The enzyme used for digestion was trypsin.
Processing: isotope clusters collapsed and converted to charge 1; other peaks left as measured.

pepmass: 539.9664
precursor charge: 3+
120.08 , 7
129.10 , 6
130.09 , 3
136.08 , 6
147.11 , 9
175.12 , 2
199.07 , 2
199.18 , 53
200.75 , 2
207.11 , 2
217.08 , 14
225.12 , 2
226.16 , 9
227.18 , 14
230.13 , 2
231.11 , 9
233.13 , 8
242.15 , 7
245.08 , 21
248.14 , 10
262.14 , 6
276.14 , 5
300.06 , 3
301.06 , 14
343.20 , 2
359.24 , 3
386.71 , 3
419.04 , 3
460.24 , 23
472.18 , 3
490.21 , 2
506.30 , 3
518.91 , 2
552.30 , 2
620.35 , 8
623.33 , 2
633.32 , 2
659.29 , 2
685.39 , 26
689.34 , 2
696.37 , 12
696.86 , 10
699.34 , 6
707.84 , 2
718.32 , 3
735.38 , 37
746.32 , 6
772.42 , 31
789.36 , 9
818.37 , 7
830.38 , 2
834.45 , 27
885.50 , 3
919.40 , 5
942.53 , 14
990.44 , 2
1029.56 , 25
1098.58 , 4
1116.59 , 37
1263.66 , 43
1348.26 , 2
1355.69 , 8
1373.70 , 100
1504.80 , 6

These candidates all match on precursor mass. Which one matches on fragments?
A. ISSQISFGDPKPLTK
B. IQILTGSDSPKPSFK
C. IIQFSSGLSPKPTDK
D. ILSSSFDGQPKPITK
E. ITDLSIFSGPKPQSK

C, namely IIQFSSGLSPKPTDK. The b and y ion matches total 2 for A, 4 for B, 15 for C, 4 for D and 3 for E.

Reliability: very high, 99%
Assignments:
  1373.70 y13-18
  199.18 a2
  1263.66 y12
  1116.59 y11
  772.42 y7
  685.39 y6
  1029.56 y10
  460.24 y4
  217.08 internal TD
  227.18 b2
  942.53 y9
  696.37 y13^2
  248.14 internal QF-28
  226.16 internal PK
  147.11 y1
  120.08 F immonium
  242.15 internal IQ
  129.10 y1-18
  262.14 y2
  1504.80 y14
  276.14 internal QF
  1098.58 y11-18
  130.09 y1-17
  885.50 y8
  386.71 y7^2
  343.20 y6^2
  623.33 y12-18^2
  199.07 internal TD-18